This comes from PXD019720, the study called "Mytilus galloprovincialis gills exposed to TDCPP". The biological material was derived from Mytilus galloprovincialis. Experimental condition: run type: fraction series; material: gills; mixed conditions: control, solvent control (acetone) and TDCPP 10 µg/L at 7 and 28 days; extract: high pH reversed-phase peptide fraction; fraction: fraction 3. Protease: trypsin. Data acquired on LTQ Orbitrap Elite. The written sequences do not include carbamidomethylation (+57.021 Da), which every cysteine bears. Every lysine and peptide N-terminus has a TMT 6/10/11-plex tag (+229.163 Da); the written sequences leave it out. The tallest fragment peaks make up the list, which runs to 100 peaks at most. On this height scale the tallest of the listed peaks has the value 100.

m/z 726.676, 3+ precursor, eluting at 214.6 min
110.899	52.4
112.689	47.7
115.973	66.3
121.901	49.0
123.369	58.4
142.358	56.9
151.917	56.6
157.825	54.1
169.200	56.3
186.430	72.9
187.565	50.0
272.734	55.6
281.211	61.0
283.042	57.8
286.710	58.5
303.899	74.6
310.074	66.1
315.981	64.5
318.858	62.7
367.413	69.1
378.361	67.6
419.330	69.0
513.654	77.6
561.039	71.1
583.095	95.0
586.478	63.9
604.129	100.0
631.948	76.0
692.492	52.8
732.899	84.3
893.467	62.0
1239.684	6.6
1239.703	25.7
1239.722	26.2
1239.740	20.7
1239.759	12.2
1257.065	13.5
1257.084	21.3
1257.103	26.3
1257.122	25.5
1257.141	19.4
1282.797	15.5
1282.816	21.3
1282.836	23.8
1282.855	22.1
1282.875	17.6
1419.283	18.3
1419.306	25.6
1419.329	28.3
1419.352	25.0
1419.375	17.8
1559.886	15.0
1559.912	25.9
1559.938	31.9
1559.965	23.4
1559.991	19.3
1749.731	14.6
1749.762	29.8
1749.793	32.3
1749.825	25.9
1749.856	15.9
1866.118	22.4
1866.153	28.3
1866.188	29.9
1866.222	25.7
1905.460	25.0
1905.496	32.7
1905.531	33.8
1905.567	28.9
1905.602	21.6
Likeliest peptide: CPYRSMTCDICEK (confidence 60%)
What each peak is: 893.467 is b5